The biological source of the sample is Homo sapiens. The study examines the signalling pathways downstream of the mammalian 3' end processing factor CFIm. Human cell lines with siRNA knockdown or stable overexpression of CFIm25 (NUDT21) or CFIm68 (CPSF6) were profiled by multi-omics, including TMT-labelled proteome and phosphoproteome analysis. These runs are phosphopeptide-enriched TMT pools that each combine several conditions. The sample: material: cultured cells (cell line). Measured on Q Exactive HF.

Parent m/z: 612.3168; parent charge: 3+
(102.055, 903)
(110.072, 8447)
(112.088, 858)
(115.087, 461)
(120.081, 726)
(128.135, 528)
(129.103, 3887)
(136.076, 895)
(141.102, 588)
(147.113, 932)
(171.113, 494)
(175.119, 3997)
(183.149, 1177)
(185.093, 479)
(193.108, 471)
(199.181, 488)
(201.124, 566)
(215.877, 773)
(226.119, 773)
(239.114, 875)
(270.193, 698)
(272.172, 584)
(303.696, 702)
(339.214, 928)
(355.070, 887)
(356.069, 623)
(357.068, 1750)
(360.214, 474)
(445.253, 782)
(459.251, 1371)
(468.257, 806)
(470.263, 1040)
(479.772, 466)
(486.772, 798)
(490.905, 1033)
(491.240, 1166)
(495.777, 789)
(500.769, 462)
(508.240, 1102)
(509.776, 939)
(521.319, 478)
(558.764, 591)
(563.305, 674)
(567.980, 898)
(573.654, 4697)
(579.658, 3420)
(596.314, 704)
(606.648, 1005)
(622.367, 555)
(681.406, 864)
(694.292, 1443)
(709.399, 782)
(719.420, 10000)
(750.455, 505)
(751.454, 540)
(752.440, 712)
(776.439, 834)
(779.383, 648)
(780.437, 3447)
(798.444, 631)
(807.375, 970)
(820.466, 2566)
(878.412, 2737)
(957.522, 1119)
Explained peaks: 175.119: y1, 521.319: y4, 622.367: y5, 719.420: y6, 360.214: y6++, 820.466: y7, 957.522: y8, 270.193: b2, 694.292: b5, 807.375: b6, 878.412: b7, 508.240: b8++, 558.764: b9++, 470.263: y8-H2O++, 339.214: b3-H3PO4, 468.257: b4-H3PO4, 596.314: b5-H3PO4, 709.399: b6-H3PO4, 780.437: b7-H3PO4, 459.251: b8-H3PO4++, 509.776: b9-H3PO4++, 779.383: a6, 579.658: precursor-H3PO4+++, 239.114: int HT, 102.055: immonium E, 110.072: immonium H, 112.088: immonium R-NH3, 120.081: immonium F
Proposed peptides:
1. RLS(ph)EQLAHTPTAFKR, 99%
Mods: phosphorylation on S3
Formula: C77H128N25O25P
Error: +1.9 ppm
Cleavages seen: 9 of 14
Protein match: Phosphatidylinositol 4-kinase beta (PI4KB, Q9UBF8)
Location: 509-523
Residues the ladder does not order: R1-L2, S3-Q5, A12-K14